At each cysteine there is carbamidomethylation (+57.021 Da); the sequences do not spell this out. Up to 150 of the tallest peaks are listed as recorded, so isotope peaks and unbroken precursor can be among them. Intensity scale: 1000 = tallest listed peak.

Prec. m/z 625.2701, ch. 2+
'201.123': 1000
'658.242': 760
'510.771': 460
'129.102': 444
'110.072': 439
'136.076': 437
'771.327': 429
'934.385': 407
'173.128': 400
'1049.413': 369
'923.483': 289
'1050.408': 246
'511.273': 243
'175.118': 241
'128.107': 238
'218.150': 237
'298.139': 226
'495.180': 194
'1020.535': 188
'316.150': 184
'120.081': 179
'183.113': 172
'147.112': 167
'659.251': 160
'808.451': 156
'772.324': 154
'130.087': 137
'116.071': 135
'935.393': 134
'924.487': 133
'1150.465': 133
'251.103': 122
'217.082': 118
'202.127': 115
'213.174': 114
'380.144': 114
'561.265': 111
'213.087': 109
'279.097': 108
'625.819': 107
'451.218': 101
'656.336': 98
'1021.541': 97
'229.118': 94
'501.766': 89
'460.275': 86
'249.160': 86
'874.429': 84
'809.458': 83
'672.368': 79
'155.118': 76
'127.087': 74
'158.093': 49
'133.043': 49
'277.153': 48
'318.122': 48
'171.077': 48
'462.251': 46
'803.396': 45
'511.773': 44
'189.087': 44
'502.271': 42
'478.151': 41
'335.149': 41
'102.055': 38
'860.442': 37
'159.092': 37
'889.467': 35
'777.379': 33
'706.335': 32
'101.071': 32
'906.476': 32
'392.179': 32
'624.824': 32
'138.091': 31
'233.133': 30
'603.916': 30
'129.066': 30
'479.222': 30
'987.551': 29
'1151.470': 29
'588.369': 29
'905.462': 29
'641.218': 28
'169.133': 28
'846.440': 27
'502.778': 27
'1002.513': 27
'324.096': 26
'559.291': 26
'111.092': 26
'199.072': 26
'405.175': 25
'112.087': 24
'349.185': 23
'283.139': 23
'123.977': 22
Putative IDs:
- VTDYIYCCR: 0.99
Modified residues: only the fixed ones
Formula: C53H80N14O17S2
Monoisotopic mass: 1248.5267 Da
Precursor error: -0.9 ppm
Bonds covered: 8 of 8
Source protein: Proteasome subunit beta (DPMN_124195, A0A9D4GT30)
Taxon: Dreissena polymorpha
Precursor neutral mass: 1248.526 Da
Matched peaks:
112.087  imm R-17
133.043  imm C(cam)
136.076  imm Y
158.093  y1-17
173.128  a2
175.118  y1
183.113  b2-18
189.087  internal-TD-28
199.072  internal-TD-18
201.123  b2
202.127  b2 13C
217.082  internal-TD
249.160  internal-YI-28
251.103  internal-DY-28
277.153  internal-YI
279.097  internal-DY
298.139  b3-18
316.150  b3
318.122  y2-17
335.149  y2
380.144  internal-TDY
392.179  internal-DYI
478.151  y3-17
495.180  y3
641.218  y4-17
658.242  y4
659.251  y4 13C
771.327  y5
772.324  y5 13C
934.385  y6
935.393  y6 13C
1049.413  y7
1050.408  y7 13C
1150.465  y8
1151.470  y8 13C

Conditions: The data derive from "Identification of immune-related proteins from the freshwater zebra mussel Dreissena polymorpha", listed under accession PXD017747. Biological source: Dreissena polymorpha. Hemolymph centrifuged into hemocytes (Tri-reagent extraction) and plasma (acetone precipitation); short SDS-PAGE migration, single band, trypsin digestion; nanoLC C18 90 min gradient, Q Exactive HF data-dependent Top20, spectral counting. The enzyme used for digestion was trypsin. Data were collected on Q Exactive HF.